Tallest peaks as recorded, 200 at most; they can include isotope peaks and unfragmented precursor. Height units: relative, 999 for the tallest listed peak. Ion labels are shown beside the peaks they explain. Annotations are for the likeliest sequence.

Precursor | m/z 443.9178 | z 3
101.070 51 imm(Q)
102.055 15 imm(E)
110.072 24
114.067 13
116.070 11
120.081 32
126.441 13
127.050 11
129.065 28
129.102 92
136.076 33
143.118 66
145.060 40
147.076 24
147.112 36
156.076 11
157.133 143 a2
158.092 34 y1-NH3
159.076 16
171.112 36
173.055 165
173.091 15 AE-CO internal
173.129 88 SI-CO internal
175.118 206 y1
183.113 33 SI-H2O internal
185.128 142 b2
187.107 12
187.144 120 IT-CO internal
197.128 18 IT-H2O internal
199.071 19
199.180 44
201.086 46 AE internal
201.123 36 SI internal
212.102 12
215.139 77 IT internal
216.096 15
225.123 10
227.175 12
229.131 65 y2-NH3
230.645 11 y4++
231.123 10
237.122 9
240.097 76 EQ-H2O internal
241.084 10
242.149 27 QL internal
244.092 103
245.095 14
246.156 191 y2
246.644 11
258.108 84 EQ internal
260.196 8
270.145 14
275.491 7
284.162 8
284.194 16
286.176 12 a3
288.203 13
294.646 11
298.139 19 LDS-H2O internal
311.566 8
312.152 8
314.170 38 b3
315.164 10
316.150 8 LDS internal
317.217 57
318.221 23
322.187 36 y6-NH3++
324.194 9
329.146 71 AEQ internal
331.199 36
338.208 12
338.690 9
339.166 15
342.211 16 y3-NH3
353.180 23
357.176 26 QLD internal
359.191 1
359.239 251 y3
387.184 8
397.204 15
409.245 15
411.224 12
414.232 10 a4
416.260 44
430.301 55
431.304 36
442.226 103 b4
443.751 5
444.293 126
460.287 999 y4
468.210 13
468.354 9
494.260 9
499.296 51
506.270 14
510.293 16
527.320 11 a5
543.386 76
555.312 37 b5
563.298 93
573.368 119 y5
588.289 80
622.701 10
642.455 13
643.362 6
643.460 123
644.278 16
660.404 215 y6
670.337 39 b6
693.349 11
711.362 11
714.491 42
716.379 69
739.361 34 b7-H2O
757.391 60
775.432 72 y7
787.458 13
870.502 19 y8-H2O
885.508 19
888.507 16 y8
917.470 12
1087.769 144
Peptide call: LAEQLDSITLAR - secure
Chemical formula: C57H100N16O20
Precursor error: +1.2 ppm
Matched intensity: 60%
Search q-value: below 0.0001
From protein: Uncharacterized protein (SMACR_04104, A0A8S8ZM14)
Protein's organism: Sordaria macrospora
Order not shown by the fragments: L1-A2

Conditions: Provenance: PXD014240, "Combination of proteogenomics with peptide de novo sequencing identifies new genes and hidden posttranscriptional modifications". Source species: Sordaria macrospora. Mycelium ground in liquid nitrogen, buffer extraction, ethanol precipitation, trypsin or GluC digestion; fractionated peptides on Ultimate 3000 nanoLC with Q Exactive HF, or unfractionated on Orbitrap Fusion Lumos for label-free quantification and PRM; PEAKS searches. Conditions of this sample: strain: R19027 (wild type); genotype: wild type; genome: PRJNA391581; material: mycelium; time: 7 days; medium: BMM liquid medium; method: trypsin digestion, pH 8. The protein sample was treated with trypsin for digestion.